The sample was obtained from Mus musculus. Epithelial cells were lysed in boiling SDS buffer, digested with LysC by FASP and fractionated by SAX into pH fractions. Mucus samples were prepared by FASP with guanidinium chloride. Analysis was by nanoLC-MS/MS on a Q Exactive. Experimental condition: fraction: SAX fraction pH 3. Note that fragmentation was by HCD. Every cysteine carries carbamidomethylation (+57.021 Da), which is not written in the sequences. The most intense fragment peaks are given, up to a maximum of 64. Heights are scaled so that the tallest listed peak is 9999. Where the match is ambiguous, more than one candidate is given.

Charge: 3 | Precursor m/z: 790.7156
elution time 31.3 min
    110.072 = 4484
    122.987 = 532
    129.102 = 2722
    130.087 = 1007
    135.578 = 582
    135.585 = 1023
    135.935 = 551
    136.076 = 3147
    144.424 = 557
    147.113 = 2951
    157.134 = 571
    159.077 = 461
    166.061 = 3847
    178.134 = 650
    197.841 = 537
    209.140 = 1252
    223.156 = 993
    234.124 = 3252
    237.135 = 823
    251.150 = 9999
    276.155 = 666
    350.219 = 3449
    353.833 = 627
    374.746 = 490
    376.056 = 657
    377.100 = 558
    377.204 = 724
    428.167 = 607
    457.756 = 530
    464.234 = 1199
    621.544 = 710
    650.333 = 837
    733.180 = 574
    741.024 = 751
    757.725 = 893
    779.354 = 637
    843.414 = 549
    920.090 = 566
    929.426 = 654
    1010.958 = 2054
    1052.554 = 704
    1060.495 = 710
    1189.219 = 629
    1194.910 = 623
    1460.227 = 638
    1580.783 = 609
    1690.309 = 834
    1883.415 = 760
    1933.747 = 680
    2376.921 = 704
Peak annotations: y1+ = 147.113 | y2+ = 276.155 | y3+ = 377.204 | y4+ = 464.234 | y6+ = 650.333 | y17++ = 929.426 | y18++ = 1010.958 | y19++ = 1060.495 | b2+ = 251.150 | b3+ = 350.219 | y1-H2O+ = 129.102 | y1-NH3+ = 130.087 | a2+ = 223.156 | internal HV-CO = 209.140 | internal HV = 237.135 | immonium H = 110.072 | immonium Y = 136.076
Peptide call: IHVYGYSMGYGRAQHSVSTEK (0.90)
Modified residues: none
Monoisotopic mass: 2369.1223 Da
Precursor error: +1.1 ppm
Backbone bonds with an ion: 8 of 20
From protein: 14 kDa phosphohistidine phosphatase (Phpt1, Q9DAK9)
Residues: 87-107
Neutral mass: 2369.125 Da
Stretches of unproven order: I1-H2, G5-H15, S16-V17